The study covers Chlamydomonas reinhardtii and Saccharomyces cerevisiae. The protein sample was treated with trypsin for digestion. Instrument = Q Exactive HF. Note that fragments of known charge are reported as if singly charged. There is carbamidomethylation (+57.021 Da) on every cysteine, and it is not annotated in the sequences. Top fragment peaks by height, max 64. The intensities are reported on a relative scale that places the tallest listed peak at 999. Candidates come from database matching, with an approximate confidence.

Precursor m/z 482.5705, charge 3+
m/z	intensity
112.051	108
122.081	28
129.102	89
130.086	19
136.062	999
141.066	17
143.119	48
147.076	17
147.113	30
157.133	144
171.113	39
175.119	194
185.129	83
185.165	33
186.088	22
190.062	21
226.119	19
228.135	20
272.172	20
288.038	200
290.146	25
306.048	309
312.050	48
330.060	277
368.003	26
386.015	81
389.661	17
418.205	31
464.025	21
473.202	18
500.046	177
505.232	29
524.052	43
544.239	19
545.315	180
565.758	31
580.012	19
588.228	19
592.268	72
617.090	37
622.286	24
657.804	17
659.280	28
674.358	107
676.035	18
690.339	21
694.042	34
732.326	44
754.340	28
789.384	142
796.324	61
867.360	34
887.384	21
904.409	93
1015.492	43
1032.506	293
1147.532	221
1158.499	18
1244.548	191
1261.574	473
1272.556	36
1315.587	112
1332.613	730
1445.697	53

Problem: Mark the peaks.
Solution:
| m/z | ion |
|---|---|
| 175.119 | y1 |
| 290.146 | y2 |
| 545.315 | y4 |
| 674.358 | y5 |
| 789.384 | y6 |
| 904.409 | y7 |
| 1032.506 | y8 |
| 1147.532 | y9 |
| 1261.574 | y10 |
| 1332.613 | y11 |
| 185.129 | b2 |
| 887.384 | y7-NH3 |
| 565.758 | y9-NH3(2+) |
| 1244.548 | y10-NH3 |
| 622.286 | y10-H2O(2+) |
| 1315.587 | y11-NH3 |
| 657.804 | y11-H2O(2+) |
| 754.340 | b7-H2O |
| 157.133 | a2 |
| 1445.697 | prec |
| 186.088 | int(AN) |
| 473.202 | int(NDKD) |

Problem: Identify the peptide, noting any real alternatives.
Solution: IANDKDDEVRDR
Posterior probability: 99%